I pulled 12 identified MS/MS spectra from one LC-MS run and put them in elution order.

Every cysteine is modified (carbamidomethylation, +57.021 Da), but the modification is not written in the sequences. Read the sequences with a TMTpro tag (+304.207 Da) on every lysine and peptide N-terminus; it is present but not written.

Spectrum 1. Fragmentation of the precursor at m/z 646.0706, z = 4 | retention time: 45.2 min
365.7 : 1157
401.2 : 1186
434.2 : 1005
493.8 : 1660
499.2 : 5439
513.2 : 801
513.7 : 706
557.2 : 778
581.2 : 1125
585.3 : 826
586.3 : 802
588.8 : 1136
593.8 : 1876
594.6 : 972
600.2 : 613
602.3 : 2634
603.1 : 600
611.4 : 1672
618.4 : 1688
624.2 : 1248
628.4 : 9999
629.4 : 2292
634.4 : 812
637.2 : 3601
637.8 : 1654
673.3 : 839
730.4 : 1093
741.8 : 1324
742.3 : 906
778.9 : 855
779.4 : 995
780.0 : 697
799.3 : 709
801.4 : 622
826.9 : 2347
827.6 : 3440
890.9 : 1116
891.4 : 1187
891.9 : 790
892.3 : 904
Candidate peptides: {"EPAAGAQGLADRDPEAESAEHR": "90%"}
Monoisotopic mass: 2580.2489 Da | Bond coverage: 10 of 21 | Protein's organism: Streptomyces formicae | Residues the ladder does not order: P2-A3, G8-L9, A10-D13, A16-R22
Labelled peaks: 637.2 -> y18^3 | 827.6 -> b14^2 | 602.3 -> b3 | 826.9 -> y15^2 | 741.8 -> y13^2 | 581.2 -> y5-H2O | 890.9 -> y16^2 | 730.4 -> b5 | 434.2 -> b1 | 778.9 -> b13^2 | 673.3 -> b4 | 634.4 -> b11-H2O^2 | 513.2 -> b2-H2O or y9^2 | 799.3 -> y7 | 801.4 -> b6

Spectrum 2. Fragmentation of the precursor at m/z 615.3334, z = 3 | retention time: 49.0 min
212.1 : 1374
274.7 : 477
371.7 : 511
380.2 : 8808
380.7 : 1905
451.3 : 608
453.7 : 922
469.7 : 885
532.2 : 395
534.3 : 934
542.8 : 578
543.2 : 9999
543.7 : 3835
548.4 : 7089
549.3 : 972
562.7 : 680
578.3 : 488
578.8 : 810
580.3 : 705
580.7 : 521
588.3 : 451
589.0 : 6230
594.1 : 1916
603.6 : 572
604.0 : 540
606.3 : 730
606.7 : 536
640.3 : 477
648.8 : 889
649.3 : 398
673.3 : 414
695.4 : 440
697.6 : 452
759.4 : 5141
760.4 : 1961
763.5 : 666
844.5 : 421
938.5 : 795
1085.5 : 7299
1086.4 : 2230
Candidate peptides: {"QVYDQM[Oxidation]PNPK": "99%"}
Monoisotopic mass: 1842.9795 Da | Bond coverage: 6 of 9 | Protein's organism: Streptomyces formicae | Residues the ladder does not order: Q1-V2, D4-Q5, P7-N8
Labelled peaks: 543.2 -> b6^2 | 380.2 -> y4^2 | 1085.5 -> b6 | 548.4 -> y2 | 759.4 -> y4 | 1086.4 -> b6 isotope | 760.4 -> y4 isotope | 549.3 -> y2 isotope | 534.3 -> b6-H2O^2 | 453.7 -> y5^2 | 648.8 -> b8^2 | 469.7 -> b5^2 | 938.5 -> b5 | 451.3 -> y1 | 274.7 -> y2^2 | 695.4 -> b3 | 532.2 -> b2

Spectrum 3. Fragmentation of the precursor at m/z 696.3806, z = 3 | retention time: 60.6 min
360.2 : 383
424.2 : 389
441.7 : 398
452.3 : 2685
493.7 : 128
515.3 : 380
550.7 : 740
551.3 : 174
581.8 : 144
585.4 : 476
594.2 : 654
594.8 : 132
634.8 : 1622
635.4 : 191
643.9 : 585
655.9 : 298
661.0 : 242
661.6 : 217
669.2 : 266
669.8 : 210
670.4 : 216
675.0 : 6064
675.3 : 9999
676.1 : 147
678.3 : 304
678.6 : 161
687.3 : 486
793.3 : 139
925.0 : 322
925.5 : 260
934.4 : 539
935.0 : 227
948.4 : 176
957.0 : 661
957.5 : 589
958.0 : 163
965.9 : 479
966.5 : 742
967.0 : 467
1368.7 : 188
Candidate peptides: {"REEPLGPVQQM[Oxidation]VLDR": "90%"}
Monoisotopic mass: 2086.1166 Da | Bond coverage: 3 of 14 | Protein's organism: Streptomyces formicae | Residues the ladder does not order: R1-E3, P4-Q9, Q10-D14
Labelled peaks: 957.0 -> b14^2 | 360.2 -> b3^2 | 655.9 -> b9^2 | 1368.7 -> y12

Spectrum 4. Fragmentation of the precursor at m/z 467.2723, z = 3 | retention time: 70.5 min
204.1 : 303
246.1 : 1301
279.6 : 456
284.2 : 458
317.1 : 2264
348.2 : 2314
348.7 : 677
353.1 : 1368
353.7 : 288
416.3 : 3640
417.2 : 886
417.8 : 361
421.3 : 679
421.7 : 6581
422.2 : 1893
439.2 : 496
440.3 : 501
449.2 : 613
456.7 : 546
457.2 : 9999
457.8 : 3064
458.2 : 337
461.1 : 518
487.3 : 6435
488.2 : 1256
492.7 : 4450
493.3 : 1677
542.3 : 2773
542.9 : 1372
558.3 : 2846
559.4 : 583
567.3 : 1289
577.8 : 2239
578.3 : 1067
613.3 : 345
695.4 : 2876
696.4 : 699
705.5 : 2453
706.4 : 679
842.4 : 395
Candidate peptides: {"YVQFAAVAAR": "99%"}
Monoisotopic mass: 1398.7944 Da | Bond coverage: 8 of 9 | Protein's organism: Streptomyces formicae | Residues the ladder does not order: Y1-V2
Labelled peaks: 457.2 -> b5^2 | 421.7 -> b4^2 | 487.3 -> y5 | 492.7 -> b6^2 | 416.3 -> y4 | 695.4 -> b3 | 558.3 -> y6 | 542.3 -> b7^2 | 705.5 -> y7 | 348.2 -> b3^2 | 317.1 -> y3 | 577.8 -> b8^2 | 353.1 -> y7^2 | 246.1 -> y2 | 567.3 -> b2 | 488.2 -> y5 isotope | 696.4 -> b3 isotope | 706.4 -> y7 isotope | 559.4 -> y6 isotope | 440.3 -> a1 | 279.6 -> y6^2 | 842.4 -> b4 | 613.3 -> b9^2

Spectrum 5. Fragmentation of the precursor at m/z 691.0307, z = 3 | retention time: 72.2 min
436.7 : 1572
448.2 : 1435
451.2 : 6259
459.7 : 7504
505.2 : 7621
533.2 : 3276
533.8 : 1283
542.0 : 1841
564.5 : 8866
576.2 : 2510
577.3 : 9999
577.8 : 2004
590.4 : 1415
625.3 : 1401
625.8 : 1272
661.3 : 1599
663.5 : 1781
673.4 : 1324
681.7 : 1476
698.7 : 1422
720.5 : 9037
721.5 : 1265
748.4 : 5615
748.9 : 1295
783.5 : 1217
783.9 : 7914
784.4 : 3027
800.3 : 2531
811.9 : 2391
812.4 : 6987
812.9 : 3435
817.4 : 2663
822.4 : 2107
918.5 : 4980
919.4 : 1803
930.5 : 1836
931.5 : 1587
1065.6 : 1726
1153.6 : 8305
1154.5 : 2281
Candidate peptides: {"TLSNPTPAYFVAGSADR": "90%"}
Monoisotopic mass: 2070.0707 Da | Bond coverage: 8 of 16 | Protein's organism: Streptomyces formicae | Residues the ladder does not order: T1-N4, P7-Y9, S14-R17
Labelled peaks: 577.3 -> y11^2 | 720.5 -> b4 | 1153.6 -> y11 | 783.9 -> b12^2 | 505.2 -> y5 | 812.4 -> b13^2 | 748.4 -> b11^2 | 918.5 -> b6 | 817.4 -> b5 | 800.3 -> b5-NH3 | 576.2 -> y6 | 1154.5 -> y11 isotope | 822.4 -> y8 | 919.4 -> b6 isotope | 448.2 -> y4 | 698.7 -> b10^2 | 625.3 -> b9^2 | 721.5 -> b4 isotope

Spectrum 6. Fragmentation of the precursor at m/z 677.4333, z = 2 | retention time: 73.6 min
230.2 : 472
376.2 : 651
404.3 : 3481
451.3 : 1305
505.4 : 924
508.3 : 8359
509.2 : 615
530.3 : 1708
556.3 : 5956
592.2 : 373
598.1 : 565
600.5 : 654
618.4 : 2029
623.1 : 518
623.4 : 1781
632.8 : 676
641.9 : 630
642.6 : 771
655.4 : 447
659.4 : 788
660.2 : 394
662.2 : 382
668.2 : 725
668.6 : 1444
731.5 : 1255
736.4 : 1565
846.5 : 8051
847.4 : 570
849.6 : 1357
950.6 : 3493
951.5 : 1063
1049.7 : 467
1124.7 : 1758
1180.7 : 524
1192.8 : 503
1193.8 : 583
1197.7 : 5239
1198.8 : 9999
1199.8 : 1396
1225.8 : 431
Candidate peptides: {"VTLLDGK": "99%"}
Monoisotopic mass: 1352.8524 Da | Bond coverage: 6 of 6 | Residues the ladder does not order: none
Labelled peaks: 508.3 -> y2 | 846.5 -> b5 | 950.6 -> y6 | 404.3 -> b1 | 618.4 -> b3 | 623.4 -> y3 | 736.4 -> y4 | 668.6 -> precursor-H2O^2 | 849.6 -> y5 | 451.3 -> y1 | 731.5 -> b4 | 951.5 -> y6 isotope | 505.4 -> b2 | 600.5 -> b3-H2O | 376.2 -> a1 | 509.2 -> y2 isotope | 847.4 -> b5 isotope

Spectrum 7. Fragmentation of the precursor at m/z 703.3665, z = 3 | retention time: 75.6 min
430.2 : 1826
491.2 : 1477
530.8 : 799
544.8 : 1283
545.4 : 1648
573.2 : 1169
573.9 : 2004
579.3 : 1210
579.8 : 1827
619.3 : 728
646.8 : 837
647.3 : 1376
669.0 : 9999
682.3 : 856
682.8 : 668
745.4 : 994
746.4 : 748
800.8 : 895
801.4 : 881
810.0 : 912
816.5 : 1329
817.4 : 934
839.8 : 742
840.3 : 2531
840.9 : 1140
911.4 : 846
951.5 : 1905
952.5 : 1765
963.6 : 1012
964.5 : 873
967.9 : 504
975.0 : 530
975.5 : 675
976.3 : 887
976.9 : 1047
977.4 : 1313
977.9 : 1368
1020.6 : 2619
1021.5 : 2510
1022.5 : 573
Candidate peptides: {"ADQFGQHGFASLDAALR": "99%"}
Monoisotopic mass: 2107.0771 Da | Bond coverage: 9 of 16 | Protein's organism: Streptomyces formicae | Residues the ladder does not order: A1-D2, F4-Q6, S11-L12, A14-R17
Labelled peaks: 1020.6 -> y10 | 951.5 -> b6 | 430.2 -> y4 | 545.4 -> y5 | 491.2 -> b2 | 647.3 -> b9^2 | 816.5 -> y8 | 544.8 -> b7^2 | 579.3 -> y11^2 | 573.2 -> b8^2 | 963.6 -> y9 | 745.4 -> y7 | 682.3 -> b10^2 | 839.8 -> b13^2 | 619.3 -> b3

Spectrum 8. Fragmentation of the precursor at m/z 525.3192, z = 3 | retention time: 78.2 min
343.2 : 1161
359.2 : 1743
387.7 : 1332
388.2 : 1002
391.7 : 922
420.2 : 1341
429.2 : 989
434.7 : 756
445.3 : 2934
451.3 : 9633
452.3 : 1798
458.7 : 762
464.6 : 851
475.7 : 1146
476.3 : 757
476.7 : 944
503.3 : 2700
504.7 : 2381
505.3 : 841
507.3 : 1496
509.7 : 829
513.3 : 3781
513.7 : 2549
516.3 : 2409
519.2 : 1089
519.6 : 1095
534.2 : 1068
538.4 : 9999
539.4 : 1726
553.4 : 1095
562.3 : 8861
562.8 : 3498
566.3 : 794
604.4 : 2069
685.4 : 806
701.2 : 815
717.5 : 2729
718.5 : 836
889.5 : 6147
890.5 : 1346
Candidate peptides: {"VVTIGDFSK": "99%"}
Monoisotopic mass: 1572.9372 Da | Bond coverage: 7 of 8 | Protein's organism: Streptomyces formicae | Residues the ladder does not order: V1-V2
Labelled peaks: 538.4 -> y2 | 451.3 -> y1 | 562.3 -> b8^2 | 889.5 -> b6 | 445.3 -> b6^2 | 717.5 -> b4 | 503.3 -> b2 | 604.4 -> b3 | 452.3 -> y1 isotope | 359.2 -> b4^2 | 539.4 -> y2 isotope | 890.5 -> b6 isotope | 387.7 -> b5^2 | 343.2 -> y3^2 | 519.6 -> precursor-H2O^3 | 553.4 -> b8-H2O^2 | 429.2 -> y5^2 | 718.5 -> b4 isotope | 685.4 -> y3

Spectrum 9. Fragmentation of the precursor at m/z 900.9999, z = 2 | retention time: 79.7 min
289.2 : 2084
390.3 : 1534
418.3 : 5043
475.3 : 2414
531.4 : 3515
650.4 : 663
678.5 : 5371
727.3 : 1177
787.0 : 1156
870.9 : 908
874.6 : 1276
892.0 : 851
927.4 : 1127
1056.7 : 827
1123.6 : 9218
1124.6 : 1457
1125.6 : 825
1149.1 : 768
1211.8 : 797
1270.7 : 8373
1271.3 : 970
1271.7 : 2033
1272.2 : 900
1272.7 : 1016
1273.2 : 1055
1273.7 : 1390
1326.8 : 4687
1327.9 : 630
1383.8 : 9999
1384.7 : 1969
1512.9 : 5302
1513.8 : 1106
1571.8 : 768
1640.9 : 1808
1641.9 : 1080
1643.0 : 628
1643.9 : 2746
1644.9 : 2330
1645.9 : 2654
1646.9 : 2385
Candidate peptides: {"IIFPVSIHDADNR": "99%"}
Monoisotopic mass: 1799.9855 Da | Bond coverage: 8 of 12 | Protein's organism: Streptomyces formicae | Residues the ladder does not order: P4-V5, S6-I7, A10-D11, N12-R13
Labelled peaks: 1383.8 -> y12 | 1123.6 -> y10 | 1270.7 -> y11 | 678.5 -> b3 | 1512.9 -> b11 | 418.3 -> b1 | 1326.8 -> b9 | 531.4 -> b2 | 475.3 -> y4 | 289.2 -> y2 | 1384.7 -> y12 isotope | 390.3 -> a1 | 1124.6 -> y10 isotope | 874.6 -> b5 | 727.3 -> y6 | 927.4 -> y8 | 1513.8 -> b11 isotope | 892.0 -> precursor-H2O^2 | 1056.7 -> b7-H2O | 1211.8 -> b8 | 650.4 -> a3 | 1327.9 -> b9 isotope

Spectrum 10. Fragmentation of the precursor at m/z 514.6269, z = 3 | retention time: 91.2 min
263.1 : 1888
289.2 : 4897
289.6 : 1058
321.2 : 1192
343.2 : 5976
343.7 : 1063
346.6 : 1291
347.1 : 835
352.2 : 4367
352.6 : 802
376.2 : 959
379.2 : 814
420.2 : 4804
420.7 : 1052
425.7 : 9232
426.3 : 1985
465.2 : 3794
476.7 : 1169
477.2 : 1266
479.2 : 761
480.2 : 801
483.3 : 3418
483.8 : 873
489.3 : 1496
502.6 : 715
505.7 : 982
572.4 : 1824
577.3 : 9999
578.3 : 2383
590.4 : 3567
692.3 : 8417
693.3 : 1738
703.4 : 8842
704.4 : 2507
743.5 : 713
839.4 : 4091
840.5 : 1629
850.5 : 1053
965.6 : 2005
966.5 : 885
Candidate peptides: {"AITLFDPTGFR": "99%"}
Monoisotopic mass: 1540.8574 Da | Bond coverage: 8 of 10 | Protein's organism: Streptomyces formicae | Residues the ladder does not order: G9-R11
Labelled peaks: 577.3 -> y5 | 425.7 -> b5^2 | 703.4 -> b4 | 692.3 -> y6 | 289.2 -> y5^2 | 420.2 -> y7^2 | 839.4 -> y7 | 590.4 -> b3 | 483.3 -> b6^2 | 704.4 -> b4 isotope | 578.3 -> y5 isotope | 965.6 -> b6 | 572.4 -> b3-H2O | 693.3 -> y6 isotope | 840.5 -> y7 isotope | 489.3 -> b2 | 346.6 -> y6^2 | 477.2 -> y8^2 | 850.5 -> b5 | 376.2 -> b1 | 966.5 -> b6 isotope | 379.2 -> y3 | 480.2 -> y4

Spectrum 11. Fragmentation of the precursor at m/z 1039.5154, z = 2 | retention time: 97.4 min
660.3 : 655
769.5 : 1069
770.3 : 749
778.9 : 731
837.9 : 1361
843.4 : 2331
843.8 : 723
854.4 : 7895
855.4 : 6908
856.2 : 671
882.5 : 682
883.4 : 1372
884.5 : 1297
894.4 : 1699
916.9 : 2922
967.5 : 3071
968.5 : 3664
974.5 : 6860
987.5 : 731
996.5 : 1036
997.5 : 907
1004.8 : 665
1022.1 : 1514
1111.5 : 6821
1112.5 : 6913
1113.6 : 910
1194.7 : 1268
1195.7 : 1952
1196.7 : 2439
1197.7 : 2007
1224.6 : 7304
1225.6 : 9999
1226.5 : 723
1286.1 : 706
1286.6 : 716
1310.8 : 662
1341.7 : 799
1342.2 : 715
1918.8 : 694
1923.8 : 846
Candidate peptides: {"EACFALDLPPHEFDL": "99%"}
Monoisotopic mass: 2077.0151 Da | Bond coverage: 6 of 14 | Protein's organism: Streptomyces formicae | Residues the ladder does not order: E1-A5, H11-E12, F13-L15
Labelled peaks: 854.4 -> y7 | 1224.6 -> b8 | 1111.5 -> b7 | 968.5 -> a6 | 967.5 -> y8 | 1196.7 -> a8 | 843.4 -> b12^2 | 1195.7 -> y10 | 883.4 -> b5 | 769.5 -> b11-H2O^2 | 996.5 -> b6 | 660.3 -> y5

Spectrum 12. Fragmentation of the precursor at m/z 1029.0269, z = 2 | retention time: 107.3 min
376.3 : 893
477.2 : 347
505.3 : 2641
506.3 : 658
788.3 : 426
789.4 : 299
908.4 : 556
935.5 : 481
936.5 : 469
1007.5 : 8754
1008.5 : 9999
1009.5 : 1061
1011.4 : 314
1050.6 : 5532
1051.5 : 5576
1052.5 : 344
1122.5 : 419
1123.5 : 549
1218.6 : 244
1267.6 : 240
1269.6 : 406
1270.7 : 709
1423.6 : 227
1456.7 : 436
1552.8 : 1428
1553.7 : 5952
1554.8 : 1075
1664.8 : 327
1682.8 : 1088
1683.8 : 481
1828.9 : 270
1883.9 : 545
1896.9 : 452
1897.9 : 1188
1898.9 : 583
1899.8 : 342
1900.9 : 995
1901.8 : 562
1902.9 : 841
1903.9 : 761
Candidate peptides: {"AEPWFDPAGFFLAER": "99%"}
Monoisotopic mass: 2056.0379 Da | Bond coverage: 7 of 14 | Protein's organism: Streptomyces formicae | Residues the ladder does not order: P3-W4, P7-A8, G9-L12, A13-R15
Labelled peaks: 1007.5 -> y9 | 1050.6 -> b6 | 505.3 -> b2 | 1552.8 -> y13 | 1682.8 -> b12 | 376.3 -> b1 | 506.3 -> b2 isotope | 935.5 -> b5 | 1683.8 -> b12 isotope | 1122.5 -> y10 | 1269.6 -> y11 | 477.2 -> a2 | 1218.6 -> b8

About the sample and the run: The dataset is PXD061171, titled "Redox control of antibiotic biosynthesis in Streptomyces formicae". Sample: Streptomyces formicae. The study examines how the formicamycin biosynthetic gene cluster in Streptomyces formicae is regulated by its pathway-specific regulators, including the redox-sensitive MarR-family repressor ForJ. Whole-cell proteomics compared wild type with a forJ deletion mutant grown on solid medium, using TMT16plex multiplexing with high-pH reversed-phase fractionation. Experimental condition: material: whole-cell biomass; medium: SFM agar; time: 5 days growth. Protease: trypsin. The spectra come from Orbitrap Eclipse, and fragmentation was by CID. Expect fragment mass errors of up to 0.5 m/z.